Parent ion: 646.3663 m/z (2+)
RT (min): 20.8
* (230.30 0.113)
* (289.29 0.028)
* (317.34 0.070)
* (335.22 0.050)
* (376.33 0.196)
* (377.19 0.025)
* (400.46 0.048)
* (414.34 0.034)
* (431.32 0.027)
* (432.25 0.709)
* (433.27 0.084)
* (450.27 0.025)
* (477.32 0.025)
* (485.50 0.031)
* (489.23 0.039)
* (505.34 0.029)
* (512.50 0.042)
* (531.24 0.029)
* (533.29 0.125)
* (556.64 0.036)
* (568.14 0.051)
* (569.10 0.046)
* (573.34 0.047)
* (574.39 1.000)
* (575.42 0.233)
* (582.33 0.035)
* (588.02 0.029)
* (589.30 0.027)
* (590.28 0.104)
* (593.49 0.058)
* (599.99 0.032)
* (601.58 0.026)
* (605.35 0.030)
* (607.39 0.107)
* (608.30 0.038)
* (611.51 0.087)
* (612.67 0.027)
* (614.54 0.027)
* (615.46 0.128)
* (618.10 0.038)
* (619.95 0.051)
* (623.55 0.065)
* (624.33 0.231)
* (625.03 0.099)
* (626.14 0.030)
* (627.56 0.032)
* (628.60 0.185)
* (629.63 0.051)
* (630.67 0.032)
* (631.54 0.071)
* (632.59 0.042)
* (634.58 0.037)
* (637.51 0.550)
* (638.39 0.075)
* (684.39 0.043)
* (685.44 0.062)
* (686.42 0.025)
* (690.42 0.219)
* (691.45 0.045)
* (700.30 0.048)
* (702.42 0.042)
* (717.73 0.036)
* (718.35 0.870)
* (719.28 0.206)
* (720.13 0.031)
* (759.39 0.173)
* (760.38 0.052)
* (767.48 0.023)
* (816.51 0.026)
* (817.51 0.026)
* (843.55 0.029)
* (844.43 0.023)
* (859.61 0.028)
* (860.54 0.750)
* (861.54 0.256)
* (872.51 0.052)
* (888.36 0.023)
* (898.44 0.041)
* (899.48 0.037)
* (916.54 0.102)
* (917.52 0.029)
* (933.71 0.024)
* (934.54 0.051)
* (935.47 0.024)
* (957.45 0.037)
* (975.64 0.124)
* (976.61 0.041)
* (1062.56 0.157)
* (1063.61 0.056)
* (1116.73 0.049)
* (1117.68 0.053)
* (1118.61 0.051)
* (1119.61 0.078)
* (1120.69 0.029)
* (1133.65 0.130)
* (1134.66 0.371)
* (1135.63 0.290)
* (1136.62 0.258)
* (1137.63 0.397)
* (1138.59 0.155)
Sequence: [TMT6plex]-SDTGQPTK[TMT6plex]
Reliability: 99%
Modified residues: a TMT 6/10/11-plex tag on the N-terminus and a TMT 6/10/11-plex tag on K8; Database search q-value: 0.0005; Protein's organism: Homo sapiens; Precursor neutral mass: 1290.718 Da; Order taken from the database: none
Peak annotations:
289.29  a1+
317.34  b1+
376.33  y1+
377.19  y1+ iso1
414.34  b2-H2O+
432.25  b2+
433.27  b2+ iso1
477.32  y2+
505.34  a3+
533.29  b3+
574.39  y3+
575.42  y3+ iso1
590.28  b4+
637.51  precursor-H2O++
685.44  y4-NH3+
686.42  y4-NH3+ iso1
690.42  a5+
700.30  b5-H2O+
702.42  y4+
718.35  b5+
719.28  b5+ iso1
759.39  y5+
760.38  y5+ iso1
860.54  y6+
861.54  y6+ iso1
898.44  b7-H2O+
916.54  b7+
917.52  b7+ iso1
975.64  y7+
976.61  y7+ iso1

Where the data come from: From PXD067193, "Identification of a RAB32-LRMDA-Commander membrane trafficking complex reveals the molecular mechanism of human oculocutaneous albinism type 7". Taxon: Homo sapiens. The sample: material: GFP-trap pulldown from cultured cells; treatment: GFP-trap pull-down; method: TMT 10plex, high-pH fractionated, SPS-MS3, Proteome Discoverer result file. enzyme=trypsin. Which fragmentation method? CID. Expect fragment mass errors of up to 0.5 m/z.